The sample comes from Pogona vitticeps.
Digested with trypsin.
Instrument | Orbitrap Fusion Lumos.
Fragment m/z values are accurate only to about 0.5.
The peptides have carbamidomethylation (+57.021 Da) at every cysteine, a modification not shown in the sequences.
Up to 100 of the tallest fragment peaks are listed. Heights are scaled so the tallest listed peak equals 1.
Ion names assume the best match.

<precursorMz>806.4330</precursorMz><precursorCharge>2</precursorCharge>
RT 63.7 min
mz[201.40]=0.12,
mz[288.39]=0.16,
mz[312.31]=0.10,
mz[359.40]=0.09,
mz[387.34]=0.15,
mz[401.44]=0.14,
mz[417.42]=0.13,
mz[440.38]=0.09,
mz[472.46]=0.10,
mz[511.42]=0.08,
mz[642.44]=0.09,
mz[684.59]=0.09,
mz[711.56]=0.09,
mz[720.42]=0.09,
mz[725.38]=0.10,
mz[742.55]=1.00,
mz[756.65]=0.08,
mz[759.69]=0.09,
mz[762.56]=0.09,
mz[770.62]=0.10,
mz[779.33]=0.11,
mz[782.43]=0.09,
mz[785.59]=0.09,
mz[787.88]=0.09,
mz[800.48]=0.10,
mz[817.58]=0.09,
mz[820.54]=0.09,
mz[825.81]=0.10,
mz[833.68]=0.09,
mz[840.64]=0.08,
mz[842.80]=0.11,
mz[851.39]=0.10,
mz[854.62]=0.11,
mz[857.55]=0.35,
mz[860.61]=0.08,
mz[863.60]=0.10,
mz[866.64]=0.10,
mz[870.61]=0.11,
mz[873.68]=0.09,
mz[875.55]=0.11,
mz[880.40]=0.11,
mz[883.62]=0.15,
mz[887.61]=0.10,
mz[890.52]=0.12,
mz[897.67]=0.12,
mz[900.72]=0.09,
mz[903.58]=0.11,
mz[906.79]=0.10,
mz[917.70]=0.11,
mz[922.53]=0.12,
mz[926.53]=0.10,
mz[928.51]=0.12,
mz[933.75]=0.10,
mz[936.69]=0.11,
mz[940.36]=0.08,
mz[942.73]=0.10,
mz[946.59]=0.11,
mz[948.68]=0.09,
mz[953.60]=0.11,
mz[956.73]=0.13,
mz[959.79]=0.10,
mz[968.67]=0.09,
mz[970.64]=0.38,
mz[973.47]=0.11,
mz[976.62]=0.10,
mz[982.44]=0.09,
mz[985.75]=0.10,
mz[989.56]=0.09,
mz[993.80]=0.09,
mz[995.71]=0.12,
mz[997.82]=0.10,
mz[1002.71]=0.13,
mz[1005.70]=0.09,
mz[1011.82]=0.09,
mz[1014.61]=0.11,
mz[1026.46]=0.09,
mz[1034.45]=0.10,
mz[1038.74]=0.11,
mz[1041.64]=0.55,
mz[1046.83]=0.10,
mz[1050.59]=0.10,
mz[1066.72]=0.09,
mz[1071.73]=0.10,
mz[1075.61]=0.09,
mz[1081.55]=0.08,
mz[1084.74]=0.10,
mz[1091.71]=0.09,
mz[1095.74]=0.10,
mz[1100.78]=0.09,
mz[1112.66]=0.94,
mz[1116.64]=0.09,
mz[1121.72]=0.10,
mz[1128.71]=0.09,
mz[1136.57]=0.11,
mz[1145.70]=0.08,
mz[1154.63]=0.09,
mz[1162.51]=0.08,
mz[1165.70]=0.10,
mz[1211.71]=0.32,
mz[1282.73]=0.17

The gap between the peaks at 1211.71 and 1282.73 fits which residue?
A gap of 71.02 fits alanine (A), residue mass 71.04.

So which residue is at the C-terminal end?
Residue: arginine (R).

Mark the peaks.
[(742.55, "y6"), (1112.66, "y10"), (1041.64, "y9"), (970.64, "y8"), (857.55, "y7"), (1211.71, "y11"), (1282.73, "y12"), (401.44, "b4"), (417.42, "y3"), (201.40, "b2"), (870.61, "b9"), (472.46, "a5"), (312.31, "b3-H2O"), (642.44, "b7")]

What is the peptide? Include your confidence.
ISEAVAALDPLDLER, 99%

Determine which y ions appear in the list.
y3, y6, y7, y8, y9, y10, y11 and y12.

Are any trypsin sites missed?
No, none.

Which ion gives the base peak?
Ion y6 is the peak at m/z 742.55: the last 6 residues (PLDLER), charge 1+.

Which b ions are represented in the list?
b2, b4, b7 and b9.